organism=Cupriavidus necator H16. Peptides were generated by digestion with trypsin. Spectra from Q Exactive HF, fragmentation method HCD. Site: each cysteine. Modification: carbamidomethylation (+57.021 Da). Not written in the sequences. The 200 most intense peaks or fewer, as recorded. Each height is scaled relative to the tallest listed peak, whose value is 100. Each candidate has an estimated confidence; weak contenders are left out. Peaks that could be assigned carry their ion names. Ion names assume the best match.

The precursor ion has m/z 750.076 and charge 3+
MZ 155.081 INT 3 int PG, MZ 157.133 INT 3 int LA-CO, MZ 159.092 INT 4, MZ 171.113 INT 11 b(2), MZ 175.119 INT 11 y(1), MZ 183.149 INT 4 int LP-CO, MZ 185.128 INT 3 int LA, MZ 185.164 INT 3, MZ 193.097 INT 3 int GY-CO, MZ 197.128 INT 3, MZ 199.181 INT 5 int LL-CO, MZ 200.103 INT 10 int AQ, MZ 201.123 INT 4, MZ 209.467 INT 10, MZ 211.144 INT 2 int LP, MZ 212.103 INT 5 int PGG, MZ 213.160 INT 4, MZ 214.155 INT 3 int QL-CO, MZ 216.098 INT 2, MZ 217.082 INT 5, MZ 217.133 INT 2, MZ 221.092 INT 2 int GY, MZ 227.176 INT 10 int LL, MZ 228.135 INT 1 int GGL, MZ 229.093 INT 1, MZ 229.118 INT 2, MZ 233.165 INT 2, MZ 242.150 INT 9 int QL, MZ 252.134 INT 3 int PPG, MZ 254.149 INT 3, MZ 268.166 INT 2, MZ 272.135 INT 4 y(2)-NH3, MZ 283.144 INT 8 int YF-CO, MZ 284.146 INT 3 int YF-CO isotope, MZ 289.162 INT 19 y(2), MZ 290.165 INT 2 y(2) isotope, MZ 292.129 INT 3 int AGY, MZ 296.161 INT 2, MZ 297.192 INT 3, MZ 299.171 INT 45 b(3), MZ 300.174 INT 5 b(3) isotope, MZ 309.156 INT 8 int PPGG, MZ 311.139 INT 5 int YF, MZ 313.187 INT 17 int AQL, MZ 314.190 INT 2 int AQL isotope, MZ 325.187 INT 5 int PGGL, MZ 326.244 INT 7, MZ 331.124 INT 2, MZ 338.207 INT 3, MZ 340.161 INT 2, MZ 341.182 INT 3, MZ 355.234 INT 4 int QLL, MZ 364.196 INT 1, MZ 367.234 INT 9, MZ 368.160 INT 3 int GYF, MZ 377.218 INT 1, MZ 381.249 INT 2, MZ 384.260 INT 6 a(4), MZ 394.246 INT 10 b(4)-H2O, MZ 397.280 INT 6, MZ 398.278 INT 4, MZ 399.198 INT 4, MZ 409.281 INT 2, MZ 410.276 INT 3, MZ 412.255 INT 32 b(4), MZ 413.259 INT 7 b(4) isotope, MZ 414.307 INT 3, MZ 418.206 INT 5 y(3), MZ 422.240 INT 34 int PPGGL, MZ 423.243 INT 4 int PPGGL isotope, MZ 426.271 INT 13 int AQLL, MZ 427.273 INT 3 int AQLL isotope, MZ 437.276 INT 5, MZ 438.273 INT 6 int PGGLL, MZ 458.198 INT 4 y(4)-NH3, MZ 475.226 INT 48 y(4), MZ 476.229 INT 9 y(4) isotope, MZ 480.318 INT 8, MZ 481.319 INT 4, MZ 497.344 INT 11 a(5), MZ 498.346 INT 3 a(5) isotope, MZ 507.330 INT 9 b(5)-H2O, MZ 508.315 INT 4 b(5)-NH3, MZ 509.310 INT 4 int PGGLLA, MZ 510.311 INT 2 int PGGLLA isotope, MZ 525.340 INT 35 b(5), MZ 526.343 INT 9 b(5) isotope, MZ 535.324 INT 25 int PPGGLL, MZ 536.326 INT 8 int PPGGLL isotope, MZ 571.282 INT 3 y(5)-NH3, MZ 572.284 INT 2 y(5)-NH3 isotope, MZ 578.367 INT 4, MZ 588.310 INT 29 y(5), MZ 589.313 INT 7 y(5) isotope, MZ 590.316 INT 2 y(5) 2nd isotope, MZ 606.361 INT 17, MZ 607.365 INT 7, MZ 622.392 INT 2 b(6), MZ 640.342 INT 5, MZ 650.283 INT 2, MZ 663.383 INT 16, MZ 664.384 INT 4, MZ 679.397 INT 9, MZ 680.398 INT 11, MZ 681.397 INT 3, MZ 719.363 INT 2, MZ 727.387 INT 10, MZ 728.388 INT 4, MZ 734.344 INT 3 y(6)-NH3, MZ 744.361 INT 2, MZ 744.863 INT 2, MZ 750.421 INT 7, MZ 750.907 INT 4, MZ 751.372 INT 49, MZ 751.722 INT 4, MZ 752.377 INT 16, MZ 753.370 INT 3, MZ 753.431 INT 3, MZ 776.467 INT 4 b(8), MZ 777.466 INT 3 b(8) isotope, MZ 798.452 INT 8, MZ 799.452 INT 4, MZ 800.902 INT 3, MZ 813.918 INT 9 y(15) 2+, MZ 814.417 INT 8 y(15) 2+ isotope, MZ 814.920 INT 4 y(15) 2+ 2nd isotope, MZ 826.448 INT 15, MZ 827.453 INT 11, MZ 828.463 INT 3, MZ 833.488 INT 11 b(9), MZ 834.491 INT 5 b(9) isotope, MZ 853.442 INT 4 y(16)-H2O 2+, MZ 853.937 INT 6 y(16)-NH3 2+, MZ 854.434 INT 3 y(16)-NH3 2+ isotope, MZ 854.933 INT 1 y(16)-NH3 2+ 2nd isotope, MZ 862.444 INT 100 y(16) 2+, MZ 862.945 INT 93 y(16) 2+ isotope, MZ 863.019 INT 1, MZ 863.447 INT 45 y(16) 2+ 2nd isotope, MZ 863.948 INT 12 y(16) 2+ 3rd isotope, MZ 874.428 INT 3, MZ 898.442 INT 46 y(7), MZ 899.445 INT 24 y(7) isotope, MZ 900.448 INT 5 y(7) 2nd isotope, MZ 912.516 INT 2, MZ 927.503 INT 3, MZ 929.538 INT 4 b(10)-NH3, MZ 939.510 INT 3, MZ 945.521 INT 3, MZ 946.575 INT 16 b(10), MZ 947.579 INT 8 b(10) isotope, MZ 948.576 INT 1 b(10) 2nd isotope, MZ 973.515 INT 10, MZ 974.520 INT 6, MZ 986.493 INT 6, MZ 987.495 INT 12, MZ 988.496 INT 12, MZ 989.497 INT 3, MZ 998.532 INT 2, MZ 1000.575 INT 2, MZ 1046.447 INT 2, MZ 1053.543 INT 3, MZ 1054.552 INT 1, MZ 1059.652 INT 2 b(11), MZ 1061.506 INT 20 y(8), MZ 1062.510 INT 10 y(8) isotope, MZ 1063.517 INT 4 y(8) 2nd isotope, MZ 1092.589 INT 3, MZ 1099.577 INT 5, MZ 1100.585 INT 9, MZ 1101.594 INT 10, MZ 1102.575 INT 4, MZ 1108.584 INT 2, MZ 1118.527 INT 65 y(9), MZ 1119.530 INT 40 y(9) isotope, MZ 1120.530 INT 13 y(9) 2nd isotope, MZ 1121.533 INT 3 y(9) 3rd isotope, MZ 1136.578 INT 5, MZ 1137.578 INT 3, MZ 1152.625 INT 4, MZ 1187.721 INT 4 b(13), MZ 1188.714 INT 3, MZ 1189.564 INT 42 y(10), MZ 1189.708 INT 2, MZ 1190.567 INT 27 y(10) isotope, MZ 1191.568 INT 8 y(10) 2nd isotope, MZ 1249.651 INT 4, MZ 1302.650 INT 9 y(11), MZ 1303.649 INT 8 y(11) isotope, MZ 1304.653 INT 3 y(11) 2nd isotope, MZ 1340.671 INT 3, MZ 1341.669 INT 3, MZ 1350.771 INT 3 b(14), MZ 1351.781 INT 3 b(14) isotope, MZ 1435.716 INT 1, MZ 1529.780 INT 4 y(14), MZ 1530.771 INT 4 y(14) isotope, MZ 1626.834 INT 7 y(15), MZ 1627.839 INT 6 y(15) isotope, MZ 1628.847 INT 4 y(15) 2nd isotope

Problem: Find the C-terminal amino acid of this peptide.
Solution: Arginine, i.e. R.

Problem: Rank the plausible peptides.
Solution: VAQLLPPGGLLAGYFYLGENR
Confidence: 99%
Apparently also in the isolation window: QSPEALVATILQATVPQGAGAAR (3+), giving 216.098 = b(2) | 727.387 = y(8) | 826.448 = y(9) | 927.503 = y(10) | 998.532 = y(11)